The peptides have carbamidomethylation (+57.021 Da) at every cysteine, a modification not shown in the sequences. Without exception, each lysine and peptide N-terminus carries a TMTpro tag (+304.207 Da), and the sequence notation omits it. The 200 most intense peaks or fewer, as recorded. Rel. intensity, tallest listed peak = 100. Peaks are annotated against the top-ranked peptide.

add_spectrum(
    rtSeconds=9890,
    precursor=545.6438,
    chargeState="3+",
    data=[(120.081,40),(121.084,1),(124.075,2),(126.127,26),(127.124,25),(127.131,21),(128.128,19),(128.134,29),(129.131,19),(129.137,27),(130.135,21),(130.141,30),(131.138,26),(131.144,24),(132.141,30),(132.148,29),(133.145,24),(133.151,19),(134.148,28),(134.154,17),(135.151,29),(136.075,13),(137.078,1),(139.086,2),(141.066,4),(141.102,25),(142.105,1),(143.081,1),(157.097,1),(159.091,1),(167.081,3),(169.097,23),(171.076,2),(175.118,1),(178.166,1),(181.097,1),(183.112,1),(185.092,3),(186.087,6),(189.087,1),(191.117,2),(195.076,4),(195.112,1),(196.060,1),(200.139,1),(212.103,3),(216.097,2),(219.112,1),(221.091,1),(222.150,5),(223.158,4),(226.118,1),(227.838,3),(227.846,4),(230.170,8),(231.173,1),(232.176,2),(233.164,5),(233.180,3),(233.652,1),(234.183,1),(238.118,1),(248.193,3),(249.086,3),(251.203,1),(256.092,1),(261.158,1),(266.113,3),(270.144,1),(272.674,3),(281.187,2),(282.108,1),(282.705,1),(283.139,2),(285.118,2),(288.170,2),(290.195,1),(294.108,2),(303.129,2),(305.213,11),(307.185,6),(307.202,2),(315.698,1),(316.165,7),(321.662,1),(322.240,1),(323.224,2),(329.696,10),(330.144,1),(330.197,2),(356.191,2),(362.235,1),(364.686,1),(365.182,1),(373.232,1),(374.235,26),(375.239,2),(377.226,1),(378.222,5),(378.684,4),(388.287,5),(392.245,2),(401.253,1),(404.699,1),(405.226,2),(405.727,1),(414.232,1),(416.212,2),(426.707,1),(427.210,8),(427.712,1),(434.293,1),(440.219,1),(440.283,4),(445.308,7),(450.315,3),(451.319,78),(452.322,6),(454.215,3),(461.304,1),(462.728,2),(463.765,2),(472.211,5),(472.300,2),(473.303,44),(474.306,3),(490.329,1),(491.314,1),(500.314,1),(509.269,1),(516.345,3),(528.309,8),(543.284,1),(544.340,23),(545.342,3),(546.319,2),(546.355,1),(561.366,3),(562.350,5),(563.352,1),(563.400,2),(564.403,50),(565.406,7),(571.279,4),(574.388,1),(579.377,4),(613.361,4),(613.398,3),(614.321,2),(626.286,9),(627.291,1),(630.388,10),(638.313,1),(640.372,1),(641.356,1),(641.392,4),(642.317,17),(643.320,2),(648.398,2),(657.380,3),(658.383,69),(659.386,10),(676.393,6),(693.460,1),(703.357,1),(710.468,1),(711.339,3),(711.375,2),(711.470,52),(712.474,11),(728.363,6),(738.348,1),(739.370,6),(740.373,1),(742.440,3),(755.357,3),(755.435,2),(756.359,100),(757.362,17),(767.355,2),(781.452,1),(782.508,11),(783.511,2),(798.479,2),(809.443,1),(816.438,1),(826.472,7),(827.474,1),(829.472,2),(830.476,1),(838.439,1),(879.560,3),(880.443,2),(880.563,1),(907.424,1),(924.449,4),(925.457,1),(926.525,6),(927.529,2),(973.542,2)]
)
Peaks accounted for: 451.32 is y1 +K | 564.40 is y2 +L | 282.71 is y2^2+ | 711.47 is y3 +F | 782.51 is y4 +A | 879.56 is y5 +P | 440.28 is y5^2+ | 472.21 is b1 +S[Phospho] | 571.28 is b2 +V | 642.32 is b3 +A | 756.36 is b4 +N | 924.45 is b6 +PA | 434.29 is y1-NH3 | 693.46 is y3-H2O | 473.30 is b2-H3PO4 | 658.38 is b4-H3PO4 | 738.35 is b4-H2O | 755.44 is b5-H3PO4 | 826.47 is b6-H3PO4 | 907.42 is b6-NH3 | 973.54 is b7-H3PO4 | 543.28 is a2 | 614.32 is a3 | 728.36 is a4 | 141.10 is int. PA-CO | 169.10 is int. PA | 186.09 is int. AN | 191.12 is int. AF-CO | 212.10 is int. NP | 219.11 is int. AF | 233.16 is int. FL-CO | 261.16 is int. FL | 283.14 is int. ANP | 316.17 is int. PAF | 120.08 is imm. F | 305.21 is cleaved tag | 126.13 is tag reporter | 127.12 is tag reporter | 127.13 is tag reporter | 128.13 is tag reporter | 128.13 is tag reporter | 129.13 is tag reporter | 129.14 is tag reporter | 130.14 is tag reporter | 130.14 is tag reporter | 131.14 is tag reporter | 131.14 is tag reporter | 132.14 is tag reporter | 132.15 is tag reporter | 133.15 is tag reporter | 133.15 is tag reporter | 134.15 is tag reporter | 134.15 is tag reporter | 135.15 is tag reporter | 121.08 is imm. F M+1 | 142.11 is int. PA-CO M+1 | 452.32 is y1 M+1 | 474.31 is b2-H3PO4 M+1 | 565.41 is y2 M+1 | 643.32 is b3 M+1 | 659.39 is b4-H3PO4 M+1 | 712.47 is y3 M+1 | 757.36 is b4 M+1 | 783.51 is y4 M+1 | 827.47 is b6-H3PO4 M+1 | 880.56 is y5 M+1 | 925.46 is b6 M+1
Possible sequences:
1. S[Phospho]VANPAFLK, probability 0.99
Molecular formula: C60[13C]14H122N13[15N]4O21P; Source protein: Nuclear pore complex protein Nup88 (NUP88, Q99567); Protein positions: 540-548; Residues whose order the peaks leave open: none

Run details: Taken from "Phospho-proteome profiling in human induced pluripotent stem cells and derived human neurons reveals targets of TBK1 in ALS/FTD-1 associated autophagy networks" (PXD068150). The sample was obtained from Homo sapiens. Sample conditions: method: TMTpro 18-plex, Orbitrap HCD MS2. Proteins were digested with trypsin. Precursor fragmentation: HCD.